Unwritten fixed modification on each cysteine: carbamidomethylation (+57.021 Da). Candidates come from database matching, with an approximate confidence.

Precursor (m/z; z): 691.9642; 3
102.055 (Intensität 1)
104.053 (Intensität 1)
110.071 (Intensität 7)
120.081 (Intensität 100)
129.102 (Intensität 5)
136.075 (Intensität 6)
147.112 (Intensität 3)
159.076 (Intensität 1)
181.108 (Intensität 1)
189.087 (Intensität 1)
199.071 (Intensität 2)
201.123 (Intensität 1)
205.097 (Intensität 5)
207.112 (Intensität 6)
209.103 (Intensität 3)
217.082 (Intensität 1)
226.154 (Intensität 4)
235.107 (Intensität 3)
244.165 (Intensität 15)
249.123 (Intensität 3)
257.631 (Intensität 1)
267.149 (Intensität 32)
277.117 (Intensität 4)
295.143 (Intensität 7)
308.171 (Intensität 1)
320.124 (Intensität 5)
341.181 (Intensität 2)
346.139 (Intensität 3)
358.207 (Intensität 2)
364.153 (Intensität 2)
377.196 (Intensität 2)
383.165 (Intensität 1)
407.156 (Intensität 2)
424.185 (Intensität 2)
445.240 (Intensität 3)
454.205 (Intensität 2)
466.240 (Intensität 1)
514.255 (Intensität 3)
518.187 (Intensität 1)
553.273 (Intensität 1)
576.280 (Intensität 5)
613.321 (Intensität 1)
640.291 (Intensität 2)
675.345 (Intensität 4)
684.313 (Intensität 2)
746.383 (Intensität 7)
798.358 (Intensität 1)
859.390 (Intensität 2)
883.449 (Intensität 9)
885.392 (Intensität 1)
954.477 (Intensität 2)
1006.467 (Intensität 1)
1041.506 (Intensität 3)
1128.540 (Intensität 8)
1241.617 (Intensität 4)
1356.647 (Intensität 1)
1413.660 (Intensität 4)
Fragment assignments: 377.196 is y3+ +AMR; 514.255 is y4+ +H; 257.631 is y4++; 613.321 is y5+ +V; 859.390 is y7+ +DM; 1006.467 is y8+ +F; 159.076 is a2+; 181.108 is HA-CO internal; 207.112 is AY-CO internal; 209.103 is HA internal; 235.107 is AY internal; 308.171 is VHA internal; 102.055 is imm. E; 104.053 is imm. M; 110.071 is imm. H; 120.081 is imm. F; 136.075 is imm. Y
Best match: DAYSNEKEMFDMVHAMR (90%)
Chemical formula: C87H132N24O29S3 | Precursor error: -2.2 ppm | Explained intensity: 46% | Backbone bonds with an ion: 5 of 16

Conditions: Recorded for this sample: material: cell pellet. Digestion enzyme: trypsin. MS instrument: Q Exactive.